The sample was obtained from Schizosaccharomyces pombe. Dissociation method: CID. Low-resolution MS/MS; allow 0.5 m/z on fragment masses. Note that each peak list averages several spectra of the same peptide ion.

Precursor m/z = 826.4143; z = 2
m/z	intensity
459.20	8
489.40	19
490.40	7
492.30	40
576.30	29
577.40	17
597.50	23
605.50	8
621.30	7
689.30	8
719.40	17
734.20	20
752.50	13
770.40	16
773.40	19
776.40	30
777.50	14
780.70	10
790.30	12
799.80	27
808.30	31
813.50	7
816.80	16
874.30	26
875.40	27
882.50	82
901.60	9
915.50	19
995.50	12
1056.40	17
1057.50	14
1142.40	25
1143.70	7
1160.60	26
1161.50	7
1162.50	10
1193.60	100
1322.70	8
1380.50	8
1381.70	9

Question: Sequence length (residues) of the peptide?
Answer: Number of residues: 14.

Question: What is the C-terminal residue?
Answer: Lysine, i.e. K.

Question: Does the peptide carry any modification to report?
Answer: No, nothing to report.

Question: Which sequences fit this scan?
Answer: EAEEPTIYNLPTFK [0.99]

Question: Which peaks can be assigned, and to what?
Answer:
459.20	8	b4
489.40	19	y8-H2O^2+
490.40	7	?
492.30	40	y4
576.30	29	?
577.40	17	?
597.50	23	y10^2+
605.50	8	y5
621.30	7	?
689.30	8	?
719.40	17	y6
734.20	20	?
752.50	13	?
770.40	16	b7
773.40	19	?
776.40	30	?
777.50	14	?
780.70	10	?
790.30	12	?
799.80	27	?
808.30	31	?
813.50	7	?
816.80	16	?
874.30	26	?
875.40	27	?
882.50	82	y7
901.60	9	?
915.50	19	b8-H2O
995.50	12	y8
1056.40	17	?
1057.50	14	?
1142.40	25	?
1143.70	7	b10-NH3
1160.60	26	b10
1161.50	7	b10 isotope
1162.50	10	?
1193.60	100	y10
1322.70	8	y11
1380.50	8	?
1381.70	9	?

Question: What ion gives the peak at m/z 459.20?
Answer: The identity of the m/z 459.20 peak is b4: the first 4 residues (EAEE), charge 1+.